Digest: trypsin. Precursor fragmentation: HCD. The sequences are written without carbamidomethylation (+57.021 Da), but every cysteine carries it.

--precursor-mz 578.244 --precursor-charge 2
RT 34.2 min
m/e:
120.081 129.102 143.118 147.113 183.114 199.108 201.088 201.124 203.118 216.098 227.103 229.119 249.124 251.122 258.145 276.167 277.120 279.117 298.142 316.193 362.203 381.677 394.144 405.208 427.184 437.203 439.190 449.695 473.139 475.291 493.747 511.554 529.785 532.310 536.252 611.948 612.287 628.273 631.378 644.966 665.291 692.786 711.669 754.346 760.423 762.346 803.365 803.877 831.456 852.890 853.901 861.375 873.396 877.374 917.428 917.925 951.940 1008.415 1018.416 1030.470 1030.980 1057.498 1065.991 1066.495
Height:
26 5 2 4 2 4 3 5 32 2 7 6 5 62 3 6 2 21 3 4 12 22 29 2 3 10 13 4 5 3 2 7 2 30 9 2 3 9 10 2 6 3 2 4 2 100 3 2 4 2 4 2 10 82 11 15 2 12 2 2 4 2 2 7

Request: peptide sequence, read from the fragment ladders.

In neutral form, the 2+ precursor at m/z 578.244 has a mass of 1154.473 Da.

From the C-terminus, the y series, with water plus one proton (19.018) as its origin:
y2 276.167: +257.149 = a gap consistent with E + K, or R + T
y3 405.208: +129.041 = E
y4 536.252: +131.044 = M
y5 665.291: +129.039 = E
y6 762.346: +97.055 = P
y7 877.374: +115.028 = D
y8 1008.415: +131.041 = M
Beyond the last y ion, up to the whole peptide (MH+): 147.07 = F

The b ladder begins at 1.007 (a proton) and is read from the N-terminus:
b2 279.117: +278.110 = a gap consistent with D + Y, or F + M
b3 394.144: +115.027 = D

From these steps alone: FMDPEME[257.149].

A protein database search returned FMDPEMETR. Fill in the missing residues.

257.149 = TR (calculated 257.149)
Calculated mass 1154.474 Da; observed 1154.473 Da.

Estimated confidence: 99%
Interpreted peaks: 276.167 [y2] | 405.208 [y3] | 536.252 [y4] | 665.291 [y5] | 762.346 [y6] | 381.677 [y6(2+)] | 877.374 [y7] | 439.190 [y7(2+)] | 1008.415 [y8] | 279.117 [b2] | 394.144 [b3] | 251.122 [a2] | 199.108 [internal PE-CO] | 227.103 [internal PE] | 120.081 [imm F]